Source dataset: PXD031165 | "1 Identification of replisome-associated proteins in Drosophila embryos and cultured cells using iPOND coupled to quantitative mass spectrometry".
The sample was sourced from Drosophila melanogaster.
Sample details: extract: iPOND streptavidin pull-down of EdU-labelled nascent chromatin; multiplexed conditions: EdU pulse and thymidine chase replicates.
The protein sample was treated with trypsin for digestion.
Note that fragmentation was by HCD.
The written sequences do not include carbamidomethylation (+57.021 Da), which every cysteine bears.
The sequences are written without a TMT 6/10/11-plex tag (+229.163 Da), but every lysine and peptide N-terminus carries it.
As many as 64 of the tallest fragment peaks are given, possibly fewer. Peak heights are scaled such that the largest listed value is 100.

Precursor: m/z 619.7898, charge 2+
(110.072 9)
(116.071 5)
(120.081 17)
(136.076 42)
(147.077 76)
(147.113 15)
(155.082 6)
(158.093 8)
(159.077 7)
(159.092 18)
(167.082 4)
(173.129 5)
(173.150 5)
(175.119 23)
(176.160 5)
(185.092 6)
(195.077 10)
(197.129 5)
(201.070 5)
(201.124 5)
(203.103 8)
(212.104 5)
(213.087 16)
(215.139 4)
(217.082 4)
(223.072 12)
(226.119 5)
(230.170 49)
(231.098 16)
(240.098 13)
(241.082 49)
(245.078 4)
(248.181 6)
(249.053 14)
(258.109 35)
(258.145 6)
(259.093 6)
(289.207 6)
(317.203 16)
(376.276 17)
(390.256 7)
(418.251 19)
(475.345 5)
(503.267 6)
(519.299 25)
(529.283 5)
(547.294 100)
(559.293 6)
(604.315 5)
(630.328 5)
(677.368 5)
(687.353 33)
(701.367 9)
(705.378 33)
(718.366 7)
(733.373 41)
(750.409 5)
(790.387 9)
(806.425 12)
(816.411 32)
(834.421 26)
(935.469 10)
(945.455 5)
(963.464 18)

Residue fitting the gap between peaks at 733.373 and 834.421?
The spacing comes out at 101.048. That corresponds to threonine (T), residue mass 101.048.

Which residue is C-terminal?
Glutamine (Q).

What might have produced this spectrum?
STEWTEEQ [99%]

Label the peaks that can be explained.
147.077 (y1); 317.203 (b1); 418.251 (b2); 547.294 (b3); 733.373 (b4); 834.421 (b5); 963.464 (b6); 258.109 (y2-H2O); 259.093 (y2-NH3); 529.283 (b3-H2O); 816.411 (b5-H2O); 945.455 (b6-H2O); 289.207 (a1); 390.256 (a2); 519.299 (a3); 705.378 (a4); 806.425 (a5); 935.469 (a6); 203.103 (int. TE-CO); 213.087 (int. TE-H2O); 231.098 (int. TE); 159.092 (immonium W); 230.170 (cleaved tag)

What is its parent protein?
LD44814p (CG11980, Q8MQQ5), residues 353 to 360 (shared; other genes: 2).

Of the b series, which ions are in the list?
b1, b2, b3, b4, b5 and b6.

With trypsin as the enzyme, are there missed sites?
Missed cleavages: none.

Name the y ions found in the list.
y1.